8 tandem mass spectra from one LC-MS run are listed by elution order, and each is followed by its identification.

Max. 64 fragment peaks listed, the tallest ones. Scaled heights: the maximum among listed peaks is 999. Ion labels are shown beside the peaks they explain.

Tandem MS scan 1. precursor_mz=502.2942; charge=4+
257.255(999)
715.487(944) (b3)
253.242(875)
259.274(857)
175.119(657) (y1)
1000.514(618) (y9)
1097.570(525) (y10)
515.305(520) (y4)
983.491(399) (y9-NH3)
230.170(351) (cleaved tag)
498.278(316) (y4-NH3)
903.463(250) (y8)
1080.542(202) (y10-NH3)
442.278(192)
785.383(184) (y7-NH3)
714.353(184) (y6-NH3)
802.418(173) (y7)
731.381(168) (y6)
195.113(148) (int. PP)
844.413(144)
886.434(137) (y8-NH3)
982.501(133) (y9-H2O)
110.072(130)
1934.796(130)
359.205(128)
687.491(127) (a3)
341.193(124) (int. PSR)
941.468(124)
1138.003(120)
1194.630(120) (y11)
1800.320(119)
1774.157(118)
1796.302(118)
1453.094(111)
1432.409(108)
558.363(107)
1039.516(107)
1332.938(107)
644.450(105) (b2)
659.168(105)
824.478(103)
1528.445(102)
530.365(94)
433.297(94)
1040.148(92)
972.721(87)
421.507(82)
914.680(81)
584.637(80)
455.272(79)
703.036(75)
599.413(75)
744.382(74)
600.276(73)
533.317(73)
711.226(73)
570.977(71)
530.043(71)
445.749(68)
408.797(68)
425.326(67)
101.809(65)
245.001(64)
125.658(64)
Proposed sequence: [TMT6plex]-K[TMT6plex]GAPPPPTASEPSRR
Posterior probability: 99%
Molecular formula: C82[13C]8H150N24[15N]2O25; Error: +0.1 ppm; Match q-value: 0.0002; Organism: Mytilus galloprovincialis

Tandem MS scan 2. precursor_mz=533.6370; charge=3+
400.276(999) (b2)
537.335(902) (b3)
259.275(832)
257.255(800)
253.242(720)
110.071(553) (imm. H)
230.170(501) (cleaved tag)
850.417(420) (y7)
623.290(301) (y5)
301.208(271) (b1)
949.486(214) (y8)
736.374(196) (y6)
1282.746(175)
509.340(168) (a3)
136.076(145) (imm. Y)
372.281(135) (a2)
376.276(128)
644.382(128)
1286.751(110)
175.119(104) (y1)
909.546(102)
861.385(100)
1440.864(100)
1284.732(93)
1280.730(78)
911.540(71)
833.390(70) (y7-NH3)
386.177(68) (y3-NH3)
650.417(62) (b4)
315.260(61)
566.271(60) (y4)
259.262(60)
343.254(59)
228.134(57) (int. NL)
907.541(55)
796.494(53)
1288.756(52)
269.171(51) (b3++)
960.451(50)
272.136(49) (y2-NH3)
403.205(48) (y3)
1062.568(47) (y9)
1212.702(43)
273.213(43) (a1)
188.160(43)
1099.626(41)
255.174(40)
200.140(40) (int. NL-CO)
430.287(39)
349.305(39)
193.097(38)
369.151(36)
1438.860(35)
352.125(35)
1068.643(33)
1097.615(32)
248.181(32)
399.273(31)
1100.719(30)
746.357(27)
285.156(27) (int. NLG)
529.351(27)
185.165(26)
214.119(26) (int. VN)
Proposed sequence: [TMT6plex]-AVHLVNLGYNNR
Posterior probability: 99%
Molecular formula: C68[13C]4H116N21[15N]O19; Error: +0.0 ppm; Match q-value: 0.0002

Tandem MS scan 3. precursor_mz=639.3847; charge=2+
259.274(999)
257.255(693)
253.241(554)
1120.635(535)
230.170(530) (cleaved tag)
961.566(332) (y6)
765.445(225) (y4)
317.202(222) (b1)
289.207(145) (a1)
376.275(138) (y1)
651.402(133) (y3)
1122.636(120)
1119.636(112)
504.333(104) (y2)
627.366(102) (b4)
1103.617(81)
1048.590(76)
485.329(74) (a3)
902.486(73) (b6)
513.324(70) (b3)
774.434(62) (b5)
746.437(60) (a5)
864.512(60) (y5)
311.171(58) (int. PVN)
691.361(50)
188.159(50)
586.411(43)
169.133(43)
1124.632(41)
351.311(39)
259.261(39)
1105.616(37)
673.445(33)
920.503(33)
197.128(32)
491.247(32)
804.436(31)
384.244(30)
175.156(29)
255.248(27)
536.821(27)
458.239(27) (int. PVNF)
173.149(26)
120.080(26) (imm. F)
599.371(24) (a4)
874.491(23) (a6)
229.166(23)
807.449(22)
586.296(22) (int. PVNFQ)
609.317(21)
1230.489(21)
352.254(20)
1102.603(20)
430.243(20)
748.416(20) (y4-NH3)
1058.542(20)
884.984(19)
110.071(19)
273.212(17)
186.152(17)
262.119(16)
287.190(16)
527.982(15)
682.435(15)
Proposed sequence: [TMT6plex]-SPVNFQK[TMT6plex]
Posterior probability: 99%
Molecular formula: C53[13C]8H98N12[15N]2O15; Error: +0.3 ppm; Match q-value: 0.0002

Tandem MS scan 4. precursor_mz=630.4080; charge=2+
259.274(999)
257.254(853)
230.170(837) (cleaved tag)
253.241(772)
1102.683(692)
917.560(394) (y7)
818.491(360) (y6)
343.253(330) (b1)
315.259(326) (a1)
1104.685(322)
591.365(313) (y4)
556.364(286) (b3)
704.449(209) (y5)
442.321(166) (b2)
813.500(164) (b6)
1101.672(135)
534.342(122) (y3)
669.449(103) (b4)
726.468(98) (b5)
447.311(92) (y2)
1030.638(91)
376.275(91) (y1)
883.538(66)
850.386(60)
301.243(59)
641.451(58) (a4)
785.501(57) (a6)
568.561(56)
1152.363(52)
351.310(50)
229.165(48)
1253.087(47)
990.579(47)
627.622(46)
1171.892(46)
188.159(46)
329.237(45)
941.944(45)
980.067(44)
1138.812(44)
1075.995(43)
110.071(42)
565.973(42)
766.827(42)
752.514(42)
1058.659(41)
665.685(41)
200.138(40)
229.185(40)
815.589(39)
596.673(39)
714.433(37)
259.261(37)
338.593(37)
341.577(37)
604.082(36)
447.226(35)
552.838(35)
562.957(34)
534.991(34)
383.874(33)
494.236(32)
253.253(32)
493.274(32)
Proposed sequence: [TMT6plex]-IVNLGSAK[TMT6plex]
Posterior probability: 99%
Molecular formula: C51[13C]8H104N12[15N]2O15; Error: -0.0 ppm; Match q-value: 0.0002; Organism: Mytilus galloprovincialis

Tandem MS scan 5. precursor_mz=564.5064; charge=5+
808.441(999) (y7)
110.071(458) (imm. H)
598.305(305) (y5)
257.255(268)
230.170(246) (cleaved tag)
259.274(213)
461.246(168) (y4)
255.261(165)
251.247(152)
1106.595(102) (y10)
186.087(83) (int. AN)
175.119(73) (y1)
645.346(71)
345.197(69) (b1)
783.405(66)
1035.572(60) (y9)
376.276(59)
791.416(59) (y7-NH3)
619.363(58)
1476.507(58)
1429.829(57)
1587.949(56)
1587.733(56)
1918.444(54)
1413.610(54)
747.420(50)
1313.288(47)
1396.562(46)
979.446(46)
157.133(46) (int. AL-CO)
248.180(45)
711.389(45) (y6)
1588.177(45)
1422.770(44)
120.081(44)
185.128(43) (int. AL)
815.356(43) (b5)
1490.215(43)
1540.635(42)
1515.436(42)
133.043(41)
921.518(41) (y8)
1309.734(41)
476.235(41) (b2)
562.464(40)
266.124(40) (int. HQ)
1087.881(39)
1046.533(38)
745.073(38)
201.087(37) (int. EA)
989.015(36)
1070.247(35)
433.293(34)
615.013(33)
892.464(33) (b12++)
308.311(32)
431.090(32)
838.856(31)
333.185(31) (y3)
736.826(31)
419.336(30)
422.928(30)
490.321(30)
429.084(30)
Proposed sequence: [TMT6plex]-DMSHDK[TMT6plex]NLEALANIPIHQSAR
Posterior probability: 99%
Molecular formula: C115[13C]8H202N34[15N]2O37S; Error: -0.2 ppm; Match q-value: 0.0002; Organism: Mytilus galloprovincialis

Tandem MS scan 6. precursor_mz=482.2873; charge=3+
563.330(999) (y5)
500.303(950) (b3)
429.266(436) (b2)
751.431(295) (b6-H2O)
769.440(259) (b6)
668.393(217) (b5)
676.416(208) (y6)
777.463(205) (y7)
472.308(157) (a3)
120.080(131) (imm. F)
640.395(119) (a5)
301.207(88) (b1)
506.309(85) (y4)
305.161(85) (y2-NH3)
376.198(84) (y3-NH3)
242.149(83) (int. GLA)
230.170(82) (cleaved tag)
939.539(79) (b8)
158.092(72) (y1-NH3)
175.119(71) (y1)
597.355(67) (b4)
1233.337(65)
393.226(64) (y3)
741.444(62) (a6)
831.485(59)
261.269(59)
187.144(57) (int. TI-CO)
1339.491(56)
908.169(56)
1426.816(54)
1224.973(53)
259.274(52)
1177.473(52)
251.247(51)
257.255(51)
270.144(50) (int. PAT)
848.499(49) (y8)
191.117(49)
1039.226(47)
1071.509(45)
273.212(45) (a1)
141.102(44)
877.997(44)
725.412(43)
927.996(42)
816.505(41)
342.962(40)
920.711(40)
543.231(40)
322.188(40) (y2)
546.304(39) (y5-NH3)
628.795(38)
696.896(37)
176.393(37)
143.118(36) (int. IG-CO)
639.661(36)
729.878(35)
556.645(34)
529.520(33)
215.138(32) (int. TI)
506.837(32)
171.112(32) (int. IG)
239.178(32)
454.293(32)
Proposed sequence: [TMT6plex]-AQAPATIGLAFR
Posterior probability: 99%
Molecular formula: C63[13C]4H110N17[15N]O17; Error: -0.0 ppm; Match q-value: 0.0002; Organism: Mytilus galloprovincialis

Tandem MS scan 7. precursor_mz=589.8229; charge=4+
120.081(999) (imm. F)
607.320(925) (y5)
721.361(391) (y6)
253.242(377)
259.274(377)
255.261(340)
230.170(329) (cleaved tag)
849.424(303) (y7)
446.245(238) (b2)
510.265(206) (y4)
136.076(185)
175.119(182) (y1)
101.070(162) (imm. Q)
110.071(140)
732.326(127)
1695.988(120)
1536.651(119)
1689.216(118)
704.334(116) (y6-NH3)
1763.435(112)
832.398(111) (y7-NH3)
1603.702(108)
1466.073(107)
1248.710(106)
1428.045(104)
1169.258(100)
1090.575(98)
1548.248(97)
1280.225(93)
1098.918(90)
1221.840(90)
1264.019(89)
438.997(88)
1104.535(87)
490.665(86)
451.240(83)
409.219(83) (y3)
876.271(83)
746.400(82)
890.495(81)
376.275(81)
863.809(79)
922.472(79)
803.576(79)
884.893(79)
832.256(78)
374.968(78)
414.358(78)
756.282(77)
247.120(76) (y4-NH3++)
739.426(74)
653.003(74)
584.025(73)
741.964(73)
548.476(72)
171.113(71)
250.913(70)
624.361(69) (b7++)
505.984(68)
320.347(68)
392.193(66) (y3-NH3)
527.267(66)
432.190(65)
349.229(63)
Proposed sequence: [TMT6plex]-TDK[TMT6plex]PFAEFLQNPTFSR
Posterior probability: 99%
Molecular formula: C103[13C]8H168N24[15N]2O30; Error: -0.2 ppm; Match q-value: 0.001; Organism: Mytilus galloprovincialis

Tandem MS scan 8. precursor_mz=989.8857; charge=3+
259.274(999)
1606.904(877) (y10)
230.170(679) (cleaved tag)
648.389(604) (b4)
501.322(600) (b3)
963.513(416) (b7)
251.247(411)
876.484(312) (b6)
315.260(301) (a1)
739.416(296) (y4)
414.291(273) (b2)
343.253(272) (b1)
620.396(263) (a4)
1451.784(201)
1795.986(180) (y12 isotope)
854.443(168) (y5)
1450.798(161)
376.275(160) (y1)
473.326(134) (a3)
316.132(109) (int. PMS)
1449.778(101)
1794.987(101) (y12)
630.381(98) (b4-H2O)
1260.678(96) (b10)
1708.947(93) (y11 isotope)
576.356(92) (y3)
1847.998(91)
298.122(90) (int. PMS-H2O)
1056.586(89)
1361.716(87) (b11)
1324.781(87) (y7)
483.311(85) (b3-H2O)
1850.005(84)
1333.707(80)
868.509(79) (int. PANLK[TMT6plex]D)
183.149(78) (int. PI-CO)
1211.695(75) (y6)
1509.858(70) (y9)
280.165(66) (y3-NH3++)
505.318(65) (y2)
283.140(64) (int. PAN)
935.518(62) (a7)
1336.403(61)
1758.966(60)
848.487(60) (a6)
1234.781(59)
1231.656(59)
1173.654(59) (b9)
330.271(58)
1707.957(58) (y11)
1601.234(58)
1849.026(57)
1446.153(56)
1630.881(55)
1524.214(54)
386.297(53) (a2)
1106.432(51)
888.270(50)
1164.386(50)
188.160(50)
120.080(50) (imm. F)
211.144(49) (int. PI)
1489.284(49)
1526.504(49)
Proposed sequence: [TMT6plex]-IASFPMSPISTPANLK[TMT6plex]DYAEK[TMT6plex]
Posterior probability: 99%
Molecular formula: C127[13C]12H222N27[15N]3O38S; Error: -1.4 ppm; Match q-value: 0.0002

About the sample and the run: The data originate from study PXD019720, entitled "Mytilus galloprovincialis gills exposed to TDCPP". Organism(s): Mytilus galloprovincialis. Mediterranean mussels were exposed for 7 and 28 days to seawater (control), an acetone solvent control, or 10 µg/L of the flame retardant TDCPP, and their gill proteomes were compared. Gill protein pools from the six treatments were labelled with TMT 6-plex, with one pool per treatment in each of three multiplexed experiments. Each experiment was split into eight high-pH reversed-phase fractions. Recorded for this sample: run type: fraction series; material: gills; mixed conditions: control, solvent control (acetone) and TDCPP 10 µg/L at 7 and 28 days; extract: high pH reversed-phase peptide fraction; fraction: fraction 7. The peptides come from proteins digested with trypsin. Data were collected on LTQ Orbitrap Elite.